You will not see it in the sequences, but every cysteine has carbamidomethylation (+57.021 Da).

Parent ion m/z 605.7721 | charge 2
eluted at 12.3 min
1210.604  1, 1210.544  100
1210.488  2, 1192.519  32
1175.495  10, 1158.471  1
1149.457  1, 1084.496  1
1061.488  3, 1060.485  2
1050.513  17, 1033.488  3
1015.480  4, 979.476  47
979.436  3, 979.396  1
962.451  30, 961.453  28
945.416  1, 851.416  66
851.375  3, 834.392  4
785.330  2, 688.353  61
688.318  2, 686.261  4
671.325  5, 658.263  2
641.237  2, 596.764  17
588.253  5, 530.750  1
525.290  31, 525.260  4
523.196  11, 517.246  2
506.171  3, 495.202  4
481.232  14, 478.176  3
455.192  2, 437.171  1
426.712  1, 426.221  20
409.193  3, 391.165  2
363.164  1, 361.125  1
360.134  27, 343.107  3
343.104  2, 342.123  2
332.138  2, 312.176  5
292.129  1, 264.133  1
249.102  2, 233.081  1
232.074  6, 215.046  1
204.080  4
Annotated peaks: 312.176 [y2 +HR] | 426.221 [y3 +N] | 525.290 [y4 +V] | 688.353 [y5 +Y] | 851.416 [y6 +Y] | 979.476 [y7 +Q] | 1050.513 [y8 +A] | 232.074 [b2 +CA] | 360.134 [b3 +Q] | 523.196 [b4 +Y] | 686.261 [b5 +Y] | 785.330 [b6 +V] | 409.193 [y3-NH3] | 671.325 [y5-NH3] | 834.392 [y6-NH3] | 962.451 [y7-NH3] | 1033.488 [y8-NH3] | 517.246 [y8-NH3^2+] | 342.123 [b3-H2O] | 343.107 [b3-NH3] | 506.171 [b4-NH3] | 204.080 [a2] | 332.138 [a3] | 495.202 [a4] | 658.263 [a5] | 596.764 [prec-H2O^2+] | 1210.544 [prec] | 264.133 [int. QY-CO] | 292.129 [int. QY] | 363.164 [int. AQY] | 455.192 [int. QYY]
Match: CAQYYVNHR
Certainty: 0.99
Theoretical neutral mass: 1209.5349 Da
Bond coverage: 7 of 8
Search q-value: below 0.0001
Taxon: Caulobacter vibrioides

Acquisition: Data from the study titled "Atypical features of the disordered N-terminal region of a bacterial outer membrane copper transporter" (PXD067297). Organism: Caulobacter vibrioides NA1000. Recorded for this sample: strain: NA1000; medium: PYE. Digest: trypsin. Instrument: timsTOF Pro.